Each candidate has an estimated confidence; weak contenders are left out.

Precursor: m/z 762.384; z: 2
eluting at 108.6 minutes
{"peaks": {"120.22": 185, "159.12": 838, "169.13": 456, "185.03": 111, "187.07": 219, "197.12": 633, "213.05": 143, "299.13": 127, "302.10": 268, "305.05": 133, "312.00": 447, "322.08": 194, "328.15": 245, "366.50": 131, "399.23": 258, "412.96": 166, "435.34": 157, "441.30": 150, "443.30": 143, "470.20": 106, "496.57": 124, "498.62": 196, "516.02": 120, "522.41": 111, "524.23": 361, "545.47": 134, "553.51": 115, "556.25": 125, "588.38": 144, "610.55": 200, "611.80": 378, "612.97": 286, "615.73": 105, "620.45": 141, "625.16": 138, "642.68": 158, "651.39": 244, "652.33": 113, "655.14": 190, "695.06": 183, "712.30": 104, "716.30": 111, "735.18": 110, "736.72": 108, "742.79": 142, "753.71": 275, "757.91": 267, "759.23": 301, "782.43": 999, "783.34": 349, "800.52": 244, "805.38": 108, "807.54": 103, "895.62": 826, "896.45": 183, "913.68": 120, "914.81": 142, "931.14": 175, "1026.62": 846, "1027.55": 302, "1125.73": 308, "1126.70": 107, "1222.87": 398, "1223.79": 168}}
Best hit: SVDPVMLMESLFR
Certainty: 99%
Other contenders: nothing close
Mods: none; Matched intensity: 54%; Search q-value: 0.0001; Stretches of unproven order: S1-V2, F12-R13
Fragment assignments: imm. F (120.22), a2 (159.12), b2-H2O (169.13), b2 (187.07), b3 (302.10), y2 (322.08), b4 (399.23), y3 (435.34), a5 (470.20), y4 (522.41), y10 2+ (611.80), y5 (651.39), y5 isotope (652.33), precursor-H2O 2+ (753.71), y6 (782.43), y6 isotope (783.34), y7 (895.62), y7 isotope (896.45), y8 (1026.62), y8 isotope (1027.55), y9 (1125.73), y9 isotope (1126.70), y10 (1222.87), y10 isotope (1223.79)

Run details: In terms of species, the sample is from Methylorubrum extorquens PA1. For digestion, trypsin was used. Instrument = Orbitrap Fusion; fragmentation = HCD. Expect fragment mass errors of up to 0.5 m/z.